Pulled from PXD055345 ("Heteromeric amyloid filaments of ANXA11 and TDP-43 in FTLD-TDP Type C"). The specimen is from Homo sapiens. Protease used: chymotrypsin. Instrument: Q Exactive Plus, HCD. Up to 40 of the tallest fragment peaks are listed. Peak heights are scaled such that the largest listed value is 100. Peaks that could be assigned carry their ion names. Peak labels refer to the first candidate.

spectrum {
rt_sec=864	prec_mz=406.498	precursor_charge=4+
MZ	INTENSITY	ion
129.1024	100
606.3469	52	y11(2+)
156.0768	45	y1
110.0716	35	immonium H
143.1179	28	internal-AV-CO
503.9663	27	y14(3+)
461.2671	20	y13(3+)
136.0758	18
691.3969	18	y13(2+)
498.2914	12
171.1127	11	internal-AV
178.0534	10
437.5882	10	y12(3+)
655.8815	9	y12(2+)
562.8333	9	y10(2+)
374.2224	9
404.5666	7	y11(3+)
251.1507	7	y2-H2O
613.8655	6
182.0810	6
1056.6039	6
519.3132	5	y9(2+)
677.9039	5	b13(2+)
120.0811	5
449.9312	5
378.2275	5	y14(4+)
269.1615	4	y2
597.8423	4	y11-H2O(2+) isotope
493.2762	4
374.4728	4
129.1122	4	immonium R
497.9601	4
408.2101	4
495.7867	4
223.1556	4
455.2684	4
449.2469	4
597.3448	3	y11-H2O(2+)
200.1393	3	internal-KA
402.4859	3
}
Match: IKAVSSGKRKEGIIH [confident, 99%]
PTMs: none
Formula: C71H127N23O20
Theoretical neutral mass: 1621.9628 Da
Explained intensity: 60%
Backbone bonds with an ion: 8 of 14
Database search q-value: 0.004
Protein: Fas apoptotic inhibitory molecule 1 (FAIM, Q9NVQ4)
Position in protein: 151-165
Taxon: Homo sapiens
Observed mass: 1621.963 Da
Residues whose order the peaks leave open: G7-I13